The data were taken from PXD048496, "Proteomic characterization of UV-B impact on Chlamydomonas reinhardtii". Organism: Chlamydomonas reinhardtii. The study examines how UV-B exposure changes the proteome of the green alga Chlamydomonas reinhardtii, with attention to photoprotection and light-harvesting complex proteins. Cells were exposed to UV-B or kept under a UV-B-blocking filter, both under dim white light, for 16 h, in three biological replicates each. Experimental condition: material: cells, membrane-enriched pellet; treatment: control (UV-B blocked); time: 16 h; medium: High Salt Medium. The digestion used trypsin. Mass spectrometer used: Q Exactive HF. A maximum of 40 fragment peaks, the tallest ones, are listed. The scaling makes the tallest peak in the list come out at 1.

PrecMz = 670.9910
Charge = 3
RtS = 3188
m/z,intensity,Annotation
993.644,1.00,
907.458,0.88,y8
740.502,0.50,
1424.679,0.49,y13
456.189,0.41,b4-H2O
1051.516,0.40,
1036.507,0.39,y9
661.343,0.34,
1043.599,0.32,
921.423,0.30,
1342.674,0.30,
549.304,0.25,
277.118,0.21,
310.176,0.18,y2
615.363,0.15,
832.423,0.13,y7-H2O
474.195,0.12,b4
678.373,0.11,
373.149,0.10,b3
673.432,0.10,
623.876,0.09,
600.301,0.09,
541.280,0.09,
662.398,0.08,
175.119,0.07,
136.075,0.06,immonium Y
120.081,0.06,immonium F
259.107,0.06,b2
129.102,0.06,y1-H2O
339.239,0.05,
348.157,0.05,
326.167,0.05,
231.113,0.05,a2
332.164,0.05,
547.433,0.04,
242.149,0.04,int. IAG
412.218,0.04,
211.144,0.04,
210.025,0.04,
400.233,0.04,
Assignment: (pyro)-QFNTIAGLM(ox)EGTARPDYK (good, 90%)
Elemental formula: C88H135N23O29S | Mass error: -0.3 ppm | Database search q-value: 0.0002 | Observed mass: 2009.951 Da